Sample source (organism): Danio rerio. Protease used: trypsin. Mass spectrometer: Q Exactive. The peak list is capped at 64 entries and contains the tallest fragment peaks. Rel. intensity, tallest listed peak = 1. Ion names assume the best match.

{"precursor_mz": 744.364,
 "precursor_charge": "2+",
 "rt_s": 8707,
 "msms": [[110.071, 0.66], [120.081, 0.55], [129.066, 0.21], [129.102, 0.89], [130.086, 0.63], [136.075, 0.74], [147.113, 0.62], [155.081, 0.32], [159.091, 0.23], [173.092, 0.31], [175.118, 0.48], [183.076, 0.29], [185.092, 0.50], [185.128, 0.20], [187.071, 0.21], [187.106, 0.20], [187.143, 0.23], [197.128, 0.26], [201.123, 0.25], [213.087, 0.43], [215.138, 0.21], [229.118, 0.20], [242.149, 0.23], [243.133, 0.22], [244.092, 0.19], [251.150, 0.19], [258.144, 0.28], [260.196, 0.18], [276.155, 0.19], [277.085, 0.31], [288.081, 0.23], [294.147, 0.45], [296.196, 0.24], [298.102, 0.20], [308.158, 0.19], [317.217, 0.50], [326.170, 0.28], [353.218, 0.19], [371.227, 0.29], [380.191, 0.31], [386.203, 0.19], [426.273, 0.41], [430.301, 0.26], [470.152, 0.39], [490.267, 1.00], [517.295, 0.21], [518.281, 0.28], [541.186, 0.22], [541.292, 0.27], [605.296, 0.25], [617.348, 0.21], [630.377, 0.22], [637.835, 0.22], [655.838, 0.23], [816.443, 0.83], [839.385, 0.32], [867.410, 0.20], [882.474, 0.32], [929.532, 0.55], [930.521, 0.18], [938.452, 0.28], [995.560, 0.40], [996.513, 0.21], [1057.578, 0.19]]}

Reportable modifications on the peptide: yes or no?
No modification to report.

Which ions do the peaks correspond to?
  147.113 y1+
  276.155 y2+
  518.281 y4+
  617.348 y5+
  816.443 y7+
  929.532 y8+
  1057.578 y10+
  129.102 y1-H2O+
  130.086 y1-NH3+
  258.144 y2-H2O+
  371.227 y3-H2O+
  183.076 b2-H2O+
  298.102 b3-H2O+
  470.152 b5-H2O+
  541.186 b6-H2O+
  173.092 a2+
  242.149 int GAL
  244.092 int DGA
  288.081 int DDG

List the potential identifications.
EADDGALAQVELEK (0.99)

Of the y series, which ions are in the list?
y1, y2, y4, y5, y7, y8 and y10.

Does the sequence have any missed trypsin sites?
No missed sites.

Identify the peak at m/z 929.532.
Identity of m/z 929.532: y8+ - the last 8 residues (LAQVELEK), charge 1+.

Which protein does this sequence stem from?
Neurofilament light polypeptide (nefla, A0A8M9PUK6), residues 197 to 210.